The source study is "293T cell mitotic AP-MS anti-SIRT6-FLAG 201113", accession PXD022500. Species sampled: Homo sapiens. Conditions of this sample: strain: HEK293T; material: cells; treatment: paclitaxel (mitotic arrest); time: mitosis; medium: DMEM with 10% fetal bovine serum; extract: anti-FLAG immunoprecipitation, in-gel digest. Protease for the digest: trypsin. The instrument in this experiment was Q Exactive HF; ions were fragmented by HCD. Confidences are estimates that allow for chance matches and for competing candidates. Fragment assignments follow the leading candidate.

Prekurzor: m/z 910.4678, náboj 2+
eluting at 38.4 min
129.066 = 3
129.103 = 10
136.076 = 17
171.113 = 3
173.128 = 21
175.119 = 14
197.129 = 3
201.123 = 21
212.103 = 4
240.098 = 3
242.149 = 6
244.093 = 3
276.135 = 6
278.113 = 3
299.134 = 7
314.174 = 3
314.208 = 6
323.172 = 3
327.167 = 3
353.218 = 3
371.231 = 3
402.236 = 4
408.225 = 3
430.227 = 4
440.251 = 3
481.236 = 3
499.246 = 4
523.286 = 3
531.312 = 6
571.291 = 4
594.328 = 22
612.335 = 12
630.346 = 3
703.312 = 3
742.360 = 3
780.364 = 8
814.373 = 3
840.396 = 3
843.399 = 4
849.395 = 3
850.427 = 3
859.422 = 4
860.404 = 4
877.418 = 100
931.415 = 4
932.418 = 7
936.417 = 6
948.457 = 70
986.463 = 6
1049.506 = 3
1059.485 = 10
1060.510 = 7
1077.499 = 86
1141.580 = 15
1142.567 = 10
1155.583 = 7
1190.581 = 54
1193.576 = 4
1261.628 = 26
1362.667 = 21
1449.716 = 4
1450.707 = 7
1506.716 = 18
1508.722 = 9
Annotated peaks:
* 175.119 = y_1
* 780.364 = y_7
* 877.418 = y_8
* 948.457 = y_9
* 1077.499 = y_10
* 1190.581 = y_11
* 1261.628 = y_12
* 1362.667 = y_13
* 1506.716 = y_15
* 201.123 = b_2
* 314.208 = b_3
* 371.231 = b_4
* 630.346 = b_7
* 1059.485 = y_10-18
* 353.218 = b_4-18
* 440.251 = b_5-18
* 612.335 = b_7-18
* 173.128 = a_2
* 171.113 = int. LG
Best match: SLLGSTAIEAPSSTC(cam)VAR, 99%
Chemical formula: C75H130N22O28S
Calculated monoisotopic mass: 1818.9146 Da
Error: +3.6 ppm
Cleavages seen: 11 of 17
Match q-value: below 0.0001
Taxon: Homo sapiens
Order not shown by the fragments: S1-L2, S12-A17